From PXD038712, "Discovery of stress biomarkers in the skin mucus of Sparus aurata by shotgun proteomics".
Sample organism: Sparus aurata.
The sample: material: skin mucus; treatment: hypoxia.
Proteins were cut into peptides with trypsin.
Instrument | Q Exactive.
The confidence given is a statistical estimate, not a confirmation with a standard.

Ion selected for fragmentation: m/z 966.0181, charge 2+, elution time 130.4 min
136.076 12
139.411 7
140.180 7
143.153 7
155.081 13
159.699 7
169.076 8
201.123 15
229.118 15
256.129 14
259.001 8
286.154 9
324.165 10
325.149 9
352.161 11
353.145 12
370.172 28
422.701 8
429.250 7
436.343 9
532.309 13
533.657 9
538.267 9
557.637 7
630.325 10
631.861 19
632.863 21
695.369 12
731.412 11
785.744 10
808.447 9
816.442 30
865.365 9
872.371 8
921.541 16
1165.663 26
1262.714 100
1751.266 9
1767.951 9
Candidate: DLAPGTNPPFLLYNGTLK
Match probability: 90%
Elemental formula: C90H139N21O26
Monoisotopic mass: 1930.0200 Da
Precursor mass error: +0.8 ppm
Matched intensity: 59%
Bonds covered: 7 of 17
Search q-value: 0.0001
Species: Sparus aurata
Precursor neutral mass: 1930.022 Da
Order not fixed by the main ion series: D1-L2, P4-N7, P9-F10, N14-K18
Explained peaks:
y11 1262.714
y15++ 816.442
PGTN internal 370.172
y10 1165.663
y11++ 631.861
y8 921.541
a2 201.123
b2 229.118
PGT internal 256.129
y5 532.309
PG internal 155.081
y6 695.369
immonium Y 136.076
PPFLLY internal 731.412